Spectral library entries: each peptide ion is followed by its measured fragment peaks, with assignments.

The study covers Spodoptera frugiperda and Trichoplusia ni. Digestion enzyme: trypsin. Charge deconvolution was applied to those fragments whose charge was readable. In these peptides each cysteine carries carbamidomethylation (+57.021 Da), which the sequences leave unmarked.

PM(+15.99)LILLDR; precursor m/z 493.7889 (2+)
110.07 4
115.09 10
116.07 3
120.08 13
129.10 13
130.09 10
132.08 4
136.08 3
147.11 12
153.10 44
158.09 7 y(1)-NH3+
175.12 71 y(1)+
176.04 4
181.10 49 b(2)-CH4SO+
197.13 8
198.12 5
199.18 7 int LI-CO
201.14 11
204.13 5
217.10 7 a(2)+
225.12 6
226.12 13
227.18 13 int LI
229.14 6
233.13 6
233.16 3
243.13 5
245.10 73 b(2)+
257.13 13
273.12 10 y(2)-NH3+
290.15 7 y(2)+
294.18 10 b(3)-CH4SO+
305.18 6
310.21 4
340.26 7 int LIL
342.20 3 int LLD
354.17 3
358.18 22 b(3)+
372.18 6
374.21 5 int M(+15.99)LI
379.27 4
386.20 10 y(3)-NH3+
389.24 4
403.23 15 y(3)+
443.27 5 a(4)+
471.27 5 b(4)+
484.26 4
499.29 6 y(4)-NH3+
516.31 48 y(4)+
619.34 3
629.40 55 y(5)+
647.33 4
742.48 100 y(6)+
752.47 9
760.41 7
798.50 7
825.52 74 y(7)-CH4SO+
853.52 7
870.46 3
871.44 5
889.52 15 y(7)+
891.50 5
922.57 12
986.57 7 parent+
Reliability: firm

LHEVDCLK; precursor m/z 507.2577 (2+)
110.07 100 Imm-H
116.02 5
120.08 24
129.10 51 y(1)-H2O+
130.09 31 y(1)-NH3+
133.04 11 Imm-C(cam)
133.06 4
136.08 38
138.07 5
141.10 4
147.11 43 y(1)+
156.08 5
158.09 5
159.08 7
166.06 40
169.10 7
175.12 25
178.13 15
183.11 9
185.06 5
197.09 5
200.14 8
201.12 7
211.11 6
214.12 10
223.16 29 a(2)+
230.11 6
234.12 35
237.12 7
239.11 8 int HE-CO
244.17 6
246.13 7
249.10 8 int HE-H2O
251.15 77 b(2)+
260.20 18 y(2)+
267.11 23 int HE
276.07 7 int DC
284.17 10
319.11 9
322.19 10
326.13 7
343.16 5
361.17 5
375.13 7 int VDC
380.19 17 b(3)+
383.17 10
395.16 6
420.23 23 y(3)+
481.20 8 int HEVD
504.18 4 int EVDC
535.26 15 y(4)+
590.31 7
594.29 5 b(5)+
595.29 7
634.32 26 y(5)+
641.24 11
654.36 6
745.35 13 y(6)-H2O+
754.32 9 b(6)+
763.37 50 y(6)+
801.43 5
864.40 6
900.42 73 y(7)+
977.51 7
Reliability: firm

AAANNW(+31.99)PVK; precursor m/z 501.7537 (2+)
110.07 16
115.09 100 a(2)+
120.08 31
129.10 39 y(1)-H2O+
130.09 29 y(1)-NH3+
132.08 5
136.08 32
141.07 8
143.08 86 b(2)+
147.11 54 y(1)+
157.13 12
158.09 9 int AN-CO
169.06 6
169.10 12
169.13 16 int PV-CO
171.08 5
173.09 5
173.13 5
174.05 10
175.12 28
185.13 8
186.09 13 int AN
197.13 13 int PV
198.09 6
199.18 57
202.05 7
214.12 7 b(3)+
215.14 5
227.18 13
229.09 9 int NN
230.11 5
244.17 19
246.18 8 y(2)+
258.14 8
283.10 12
299.10 9
299.14 5
300.13 7 int ANN
316.11 8
333.12 7 int NW(+31.99)
343.17 6
343.23 56 y(3)+
373.21 9
447.16 8 int NNW(+31.99)
459.27 25
518.20 8 int ANNW(+31.99)
525.27 5
544.28 22 y(4)-NH3+
561.30 6 y(4)+
574.29 16
577.27 6
675.35 16 y(5)+
676.34 7
685.33 5
703.34 12
726.45 5
772.36 11 y(6)-NH3+
774.37 71
789.39 30 y(6)+
800.35 6
843.40 7 y(7)-NH3+
860.43 37 y(7)+
931.46 5 y(8)+
1001.58 7
Reliability: good

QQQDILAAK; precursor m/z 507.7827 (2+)
110.07 15
115.09 5
120.08 12
128.08 14
129.07 57
129.10 82 y(1)-H2O+
130.09 58 y(1)-NH3+
136.08 15
140.07 13
146.09 21
147.11 100 y(1)+
167.08 6
171.11 7
175.12 16
184.11 5
185.09 9
185.13 9 int LA
195.08 19
200.14 15 y(2)-H2O+
201.12 11 y(2)-NH3+
211.12 11
212.10 25
213.09 7
218.15 76 y(2)+
222.09 6
223.07 11
229.12 8 int DI
239.11 25 b(2)-H2O+
240.10 57 b(2)-NH3+
244.09 23 int QD
257.12 11 b(2)+
278.15 13
289.19 87 y(3)+
342.20 11 int DIL
349.19 9
351.13 12
357.18 14 int QDI
367.17 6 b(3)-H2O+
368.16 13 b(3)-NH3+
384.15 5
385.13 5
402.27 56 y(4)+
413.24 9 int DILA
449.13 11
453.23 10
466.16 21
482.20 33 b(4)-H2O+
483.18 30 b(4)-NH3+
515.36 22 y(5)+
524.27 7
567.29 11
595.28 52 b(5)-H2O+
630.38 28 y(6)+
646.28 7
691.34 5
708.37 40 b(6)-H2O+
740.43 13 y(7)-H2O+
741.41 23 y(7)-NH3+
758.44 22 y(7)+
779.40 26 b(7)-H2O+
816.46 8
850.44 6 b(8)-H2O+
979.52 7
996.55 38
Reliability: firm